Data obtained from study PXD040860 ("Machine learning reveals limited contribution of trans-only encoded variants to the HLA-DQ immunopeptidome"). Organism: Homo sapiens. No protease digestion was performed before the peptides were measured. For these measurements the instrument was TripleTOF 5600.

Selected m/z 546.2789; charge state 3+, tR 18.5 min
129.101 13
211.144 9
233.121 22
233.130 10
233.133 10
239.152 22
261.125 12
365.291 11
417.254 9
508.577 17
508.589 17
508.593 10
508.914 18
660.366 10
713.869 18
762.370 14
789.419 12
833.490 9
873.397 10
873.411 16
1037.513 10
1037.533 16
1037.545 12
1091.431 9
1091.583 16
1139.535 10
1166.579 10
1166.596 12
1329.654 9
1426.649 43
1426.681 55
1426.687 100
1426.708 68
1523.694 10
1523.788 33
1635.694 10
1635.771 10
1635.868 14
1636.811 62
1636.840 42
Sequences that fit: {"LPPYETFEDLREK": "99%"}
Mods: none
Chemical formula: C75H113N17O24
Error: +0.3 ppm
Intensity explained: 34%
Backbone bonds with an ion: 7 of 12
Species: Homo sapiens
Measured neutral mass: 1635.815 Da
Order not shown by the fragments: T6-F7, D9-K13
Identified fragments:
m/z 660.366: y5
m/z 789.419: y6
m/z 1037.533: y8
m/z 1166.579: y9
m/z 1329.654: y10
m/z 1426.687: y11
m/z 713.869: y11 2+
m/z 1523.694: y12
m/z 762.370: y12 2+
m/z 508.589: y12 3+
m/z 211.144: b2
m/z 129.101: y1-H2O
m/z 1636.840: prec